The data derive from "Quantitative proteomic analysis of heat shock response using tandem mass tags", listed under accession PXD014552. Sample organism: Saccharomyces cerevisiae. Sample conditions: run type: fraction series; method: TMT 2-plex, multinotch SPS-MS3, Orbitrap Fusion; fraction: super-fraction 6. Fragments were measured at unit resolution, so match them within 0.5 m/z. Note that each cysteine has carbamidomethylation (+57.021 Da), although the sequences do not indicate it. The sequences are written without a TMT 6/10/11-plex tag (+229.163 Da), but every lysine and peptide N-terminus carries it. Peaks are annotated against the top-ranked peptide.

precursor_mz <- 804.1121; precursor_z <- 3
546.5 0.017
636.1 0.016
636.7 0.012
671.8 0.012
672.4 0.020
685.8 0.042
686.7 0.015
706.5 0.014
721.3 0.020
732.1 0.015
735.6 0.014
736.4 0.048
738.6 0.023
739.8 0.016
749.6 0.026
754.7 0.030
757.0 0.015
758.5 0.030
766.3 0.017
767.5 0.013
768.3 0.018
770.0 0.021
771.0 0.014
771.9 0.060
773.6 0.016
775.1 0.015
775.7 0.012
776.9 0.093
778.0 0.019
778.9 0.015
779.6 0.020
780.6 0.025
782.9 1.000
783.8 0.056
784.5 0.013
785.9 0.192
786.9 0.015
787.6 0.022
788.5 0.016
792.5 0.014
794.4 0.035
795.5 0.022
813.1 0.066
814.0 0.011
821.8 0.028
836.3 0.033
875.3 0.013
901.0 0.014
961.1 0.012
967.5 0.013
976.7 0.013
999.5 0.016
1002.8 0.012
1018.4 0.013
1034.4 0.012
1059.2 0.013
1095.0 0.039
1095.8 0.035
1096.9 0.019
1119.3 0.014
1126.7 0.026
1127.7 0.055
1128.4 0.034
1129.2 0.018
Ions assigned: b11^2 at 771.9, b10^2 at 736.4, b5 at 672.4
Sequences that fit:
* IASNGQNKVTAEEM(+15.99)SK (confident)
Modifications: oxidation on M14
Precursor error: +0.1 ppm
Source protein: Superkiller protein 3 (SKI3, P17883)
Taxon: Saccharomyces cerevisiae
Observed mass: 2409.314 Da